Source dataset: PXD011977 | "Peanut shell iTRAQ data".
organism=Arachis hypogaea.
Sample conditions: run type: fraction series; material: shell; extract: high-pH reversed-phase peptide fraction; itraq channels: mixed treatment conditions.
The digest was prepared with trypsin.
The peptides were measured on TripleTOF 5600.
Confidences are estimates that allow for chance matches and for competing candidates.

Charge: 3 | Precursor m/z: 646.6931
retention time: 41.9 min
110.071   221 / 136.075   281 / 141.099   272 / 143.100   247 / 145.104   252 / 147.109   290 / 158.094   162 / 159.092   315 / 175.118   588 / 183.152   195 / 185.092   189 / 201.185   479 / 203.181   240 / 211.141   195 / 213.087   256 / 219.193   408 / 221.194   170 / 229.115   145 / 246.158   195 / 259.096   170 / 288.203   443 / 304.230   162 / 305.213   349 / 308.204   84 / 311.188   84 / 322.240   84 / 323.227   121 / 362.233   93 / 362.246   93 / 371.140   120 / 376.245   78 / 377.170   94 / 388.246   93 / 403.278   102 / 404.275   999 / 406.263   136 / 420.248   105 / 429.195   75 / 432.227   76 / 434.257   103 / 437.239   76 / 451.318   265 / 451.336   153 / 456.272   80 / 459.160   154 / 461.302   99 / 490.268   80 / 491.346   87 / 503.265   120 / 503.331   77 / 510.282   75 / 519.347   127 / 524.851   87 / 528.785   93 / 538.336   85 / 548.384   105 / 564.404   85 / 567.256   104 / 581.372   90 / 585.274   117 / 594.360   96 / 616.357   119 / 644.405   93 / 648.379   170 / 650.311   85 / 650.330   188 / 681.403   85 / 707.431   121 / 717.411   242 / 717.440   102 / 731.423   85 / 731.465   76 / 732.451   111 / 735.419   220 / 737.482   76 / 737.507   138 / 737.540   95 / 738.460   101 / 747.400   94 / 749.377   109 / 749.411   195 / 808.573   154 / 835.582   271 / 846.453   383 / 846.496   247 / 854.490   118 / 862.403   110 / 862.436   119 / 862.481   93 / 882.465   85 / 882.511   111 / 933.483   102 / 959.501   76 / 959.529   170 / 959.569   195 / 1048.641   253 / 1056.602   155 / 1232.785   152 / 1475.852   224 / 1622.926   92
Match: (itraq8)-TIESFPPIVFAGEAR
Chance of being right: 99%
Alternatives: none
PTMs: an iTRAQ 8-plex tag on the N-terminus; Molecular formula: C83[13C]7H140N21[15N]O25; Error: +0.5 ppm; Backbone bonds with an ion: 12 of 14; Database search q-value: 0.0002; Observed mass: 1937.057 Da; Order not fixed by the main ion series: I8-V9, G12-E13
Matched peaks:
ion	m/z
y1+	175.12
y2+	246.16
y4+	432.23
y5+	503.27
y6+	650.33
y8+	862.48
y9+	959.53
y10+	1056.60
y10++	528.79
b1+	406.26
b2+	519.35
b3+	648.38
b4+	735.42
y1-NH3+	158.09
b4-H2O+	717.41
a2+	491.35
a4+	707.43
intact tag	305.21